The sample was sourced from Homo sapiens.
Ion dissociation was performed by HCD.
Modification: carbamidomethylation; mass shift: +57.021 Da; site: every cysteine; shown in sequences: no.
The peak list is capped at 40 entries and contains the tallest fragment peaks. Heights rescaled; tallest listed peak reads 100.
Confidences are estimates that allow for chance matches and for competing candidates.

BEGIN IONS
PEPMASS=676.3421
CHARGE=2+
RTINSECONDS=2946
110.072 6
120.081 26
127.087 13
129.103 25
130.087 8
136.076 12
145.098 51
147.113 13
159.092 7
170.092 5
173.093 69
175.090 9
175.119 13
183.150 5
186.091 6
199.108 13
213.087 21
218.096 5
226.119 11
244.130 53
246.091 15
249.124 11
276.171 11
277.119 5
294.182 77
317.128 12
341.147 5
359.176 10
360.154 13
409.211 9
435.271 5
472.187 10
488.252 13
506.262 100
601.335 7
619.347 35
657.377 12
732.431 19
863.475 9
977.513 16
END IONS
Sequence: TAAMNMILPDFK
Certainty: 99%
Mods: none
Elemental formula: C60H98N14O17S2
Calculated mass: 1350.6676 Da
Precursor mass error: +1.5 ppm
Protein match: Interleukin-17 receptor A (IL17RA, Q96F46)
Organism: Homo sapiens
Order not shown by the fragments: T1-A2
Fragment ions:
* 120.081 = imm. F
* 129.103 = y1-H2O
* 130.087 = y1-NH3
* 145.098 = a2
* 147.113 = y1
* 173.093 = b2
* 213.087 = int. PD
* 218.096 = int. MN-CO
* 226.119 = b3-H2O
* 244.130 = b3
* 246.091 = int. MN
* 276.171 = y2-H2O
* 294.182 = y2
* 317.128 = int. AMN
* 359.176 = int. NMI
* 360.154 = int. PDF
* 409.211 = y3
* 472.187 = b5-NH3
* 488.252 = y4-H2O
* 506.262 = y4
* 601.335 = y5-H2O
* 619.347 = y5
* 732.431 = y6
* 863.475 = y7
* 977.513 = y8